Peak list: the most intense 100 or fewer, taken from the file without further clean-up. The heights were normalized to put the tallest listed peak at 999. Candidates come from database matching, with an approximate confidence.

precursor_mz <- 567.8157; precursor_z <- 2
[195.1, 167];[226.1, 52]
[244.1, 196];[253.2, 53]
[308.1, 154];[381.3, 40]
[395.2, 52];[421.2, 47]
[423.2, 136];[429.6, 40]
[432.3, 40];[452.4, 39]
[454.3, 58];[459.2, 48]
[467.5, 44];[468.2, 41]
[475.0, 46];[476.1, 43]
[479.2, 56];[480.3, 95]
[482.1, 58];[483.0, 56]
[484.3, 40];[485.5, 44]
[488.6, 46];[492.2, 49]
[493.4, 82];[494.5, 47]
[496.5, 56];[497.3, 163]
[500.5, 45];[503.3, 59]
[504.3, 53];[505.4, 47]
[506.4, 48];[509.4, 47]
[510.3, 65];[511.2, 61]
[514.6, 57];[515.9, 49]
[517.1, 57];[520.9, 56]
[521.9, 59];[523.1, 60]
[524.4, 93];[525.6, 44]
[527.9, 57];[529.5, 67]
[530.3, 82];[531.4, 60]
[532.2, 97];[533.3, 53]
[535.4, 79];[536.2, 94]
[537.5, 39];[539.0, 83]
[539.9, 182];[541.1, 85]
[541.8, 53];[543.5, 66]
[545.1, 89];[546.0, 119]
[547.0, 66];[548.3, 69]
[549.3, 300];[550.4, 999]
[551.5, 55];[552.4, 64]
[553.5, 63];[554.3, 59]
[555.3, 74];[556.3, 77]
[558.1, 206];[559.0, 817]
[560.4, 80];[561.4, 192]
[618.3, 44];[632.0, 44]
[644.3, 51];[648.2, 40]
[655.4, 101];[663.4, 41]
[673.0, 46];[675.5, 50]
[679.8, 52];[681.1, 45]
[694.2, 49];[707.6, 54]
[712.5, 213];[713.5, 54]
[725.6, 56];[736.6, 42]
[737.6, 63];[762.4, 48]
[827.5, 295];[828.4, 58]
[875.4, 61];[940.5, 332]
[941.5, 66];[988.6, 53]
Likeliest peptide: GHLDGPGGAILK 99%
Formula: C50H83N15O15 | Theoretical neutral mass: 1133.6193 Da | Error: -2.2 ppm | Matched intensity: 30% | Bond coverage: 7 of 11 | Precursor neutral mass: 1133.617 Da
Peaks accounted for: 195.1 (b2), 308.1 (b3), 395.2 (a4), 423.2 (b4), 480.3 (b5), 484.3 (y5-NH3), 530.3 (y11-H2O²⁺), 559.0 (p-H2O²⁺), 655.4 (y7), 712.5 (y8), 713.5 (y8 13C), 762.4 (b9), 827.5 (y9), 828.4 (y9 13C), 875.4 (b10), 940.5 (y10), 941.5 (y10 13C), 988.6 (b11)

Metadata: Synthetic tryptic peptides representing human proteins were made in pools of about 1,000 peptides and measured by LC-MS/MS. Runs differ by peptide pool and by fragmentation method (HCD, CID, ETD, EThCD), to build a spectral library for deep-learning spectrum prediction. Instrument and fragmentation method: Orbitrap Fusion ETD, CID. Fragment masses are of low resolution, good to about 0.5 m/z. The peptides are synthetic standards.